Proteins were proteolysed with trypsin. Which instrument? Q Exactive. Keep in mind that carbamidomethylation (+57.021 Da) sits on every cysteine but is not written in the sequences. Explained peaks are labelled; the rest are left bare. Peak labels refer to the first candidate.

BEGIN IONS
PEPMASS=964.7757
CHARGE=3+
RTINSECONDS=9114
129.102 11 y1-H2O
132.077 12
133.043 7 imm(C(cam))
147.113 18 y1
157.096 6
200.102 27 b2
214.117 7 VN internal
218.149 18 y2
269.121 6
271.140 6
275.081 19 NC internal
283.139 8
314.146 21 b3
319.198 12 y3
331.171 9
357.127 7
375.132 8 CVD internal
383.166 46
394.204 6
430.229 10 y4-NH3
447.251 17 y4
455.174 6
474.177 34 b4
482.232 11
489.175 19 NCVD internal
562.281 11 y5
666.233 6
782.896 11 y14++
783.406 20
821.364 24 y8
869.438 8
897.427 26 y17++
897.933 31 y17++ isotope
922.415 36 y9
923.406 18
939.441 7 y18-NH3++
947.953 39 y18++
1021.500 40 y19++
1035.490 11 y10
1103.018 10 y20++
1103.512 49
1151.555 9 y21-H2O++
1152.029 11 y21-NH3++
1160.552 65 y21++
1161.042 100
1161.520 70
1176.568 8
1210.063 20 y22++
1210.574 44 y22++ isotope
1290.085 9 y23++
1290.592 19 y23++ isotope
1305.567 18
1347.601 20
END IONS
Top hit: (+43.01)-GVNCVDYFTGGDRPYLITGSDDQTAK (prob. 85%); alternatively anything else (prob. 15%)
Calculated mass: 2891.3032 Da
Backbone bonds with an ion: 17 of 25
From protein: Coatomer subunit beta' (SHCRBa_161_F21_R_50, A0A059Q1F3)
Neutral mass: 2891.305 Da
Residues whose order the peaks leave open: G1-V2, G10-D12, R13-L16, G19-D21